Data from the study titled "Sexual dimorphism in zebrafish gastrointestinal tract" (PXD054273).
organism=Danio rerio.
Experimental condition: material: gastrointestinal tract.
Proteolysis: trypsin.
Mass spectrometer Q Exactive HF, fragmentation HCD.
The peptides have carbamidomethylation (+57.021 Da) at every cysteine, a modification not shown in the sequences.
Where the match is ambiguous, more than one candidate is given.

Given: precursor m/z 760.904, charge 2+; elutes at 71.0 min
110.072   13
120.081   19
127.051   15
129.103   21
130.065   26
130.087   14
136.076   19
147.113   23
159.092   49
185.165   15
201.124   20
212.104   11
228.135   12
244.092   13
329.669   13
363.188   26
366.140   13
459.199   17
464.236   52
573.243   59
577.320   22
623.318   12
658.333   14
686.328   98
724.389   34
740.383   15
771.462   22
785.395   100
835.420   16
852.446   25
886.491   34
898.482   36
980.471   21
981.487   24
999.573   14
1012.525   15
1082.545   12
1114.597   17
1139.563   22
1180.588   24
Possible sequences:
* VLQSLDELGDYIR, fairly high, 90%
Modified residues: none
Theoretical neutral mass: 1519.7882 Da
Share of listed intensity explained: 22%
Cleavages seen: 4 of 12
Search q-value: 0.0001
From protein: serine C-palmitoyltransferase (sptlc3, Q6DC52)
Organism: Danio rerio
Annotated peaks: 785.395 = b7; 898.482 = b8; 1180.588 = y10; 980.471 = y8; 136.076 = immonium Y; 185.165 = a2; 623.318 = y5